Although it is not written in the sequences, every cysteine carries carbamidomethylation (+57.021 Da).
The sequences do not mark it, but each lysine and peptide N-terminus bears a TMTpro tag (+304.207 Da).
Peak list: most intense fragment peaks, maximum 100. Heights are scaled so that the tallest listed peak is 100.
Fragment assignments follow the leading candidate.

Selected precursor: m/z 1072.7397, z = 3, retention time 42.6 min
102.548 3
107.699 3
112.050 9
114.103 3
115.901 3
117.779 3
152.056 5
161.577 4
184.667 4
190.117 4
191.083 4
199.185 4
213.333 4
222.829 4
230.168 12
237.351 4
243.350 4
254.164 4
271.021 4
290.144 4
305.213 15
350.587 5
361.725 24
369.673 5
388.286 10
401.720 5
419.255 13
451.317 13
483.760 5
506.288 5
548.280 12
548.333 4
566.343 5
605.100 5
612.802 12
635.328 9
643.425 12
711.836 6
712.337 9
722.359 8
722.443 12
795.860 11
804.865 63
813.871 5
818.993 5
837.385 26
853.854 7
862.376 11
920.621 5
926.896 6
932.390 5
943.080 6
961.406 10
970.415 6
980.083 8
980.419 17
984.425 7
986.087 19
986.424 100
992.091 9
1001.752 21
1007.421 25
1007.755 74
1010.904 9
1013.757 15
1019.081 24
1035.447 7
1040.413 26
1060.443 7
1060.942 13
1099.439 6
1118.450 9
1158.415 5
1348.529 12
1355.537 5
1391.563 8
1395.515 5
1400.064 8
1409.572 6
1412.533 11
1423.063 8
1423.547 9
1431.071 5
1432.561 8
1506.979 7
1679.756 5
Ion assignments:
451.317: y1 +K
566.343: y2 +D
722.443: y3 +R
361.725: y3++
483.760: y5++ +ED
548.280: y6++ +E
612.802: y7++ +E
853.854: y11++
419.255: b1 +N
506.288: b2 +S
635.328: b3 +E
722.359: b4 +S
837.385: b5 +D
984.425: b6 +M[Oxidation]
1099.439: b7 +D
548.333: y2-H2O
711.836: y9-H3PO4++
804.865: y11-H3PO4++
862.376: y12-H3PO4++
926.896: y13-H3PO4++
1035.447: b7-CH4SO
1412.533: b10-H3PO4
305.213: tag ion
712.337: y9-H3PO4++ M+1
Best candidate: NSESDM[Oxidation]DS[Phospho]EDGEES[Phospho]EEEDRDK
Conf.: very likely, 95%
Competing matches: -
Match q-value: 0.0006 | Neutral mass: 3215.197 Da

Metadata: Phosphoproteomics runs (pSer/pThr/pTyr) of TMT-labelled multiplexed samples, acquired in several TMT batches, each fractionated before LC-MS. The sample: fraction: 1. The protease used was trypsin. Fragmentation was done with HCD.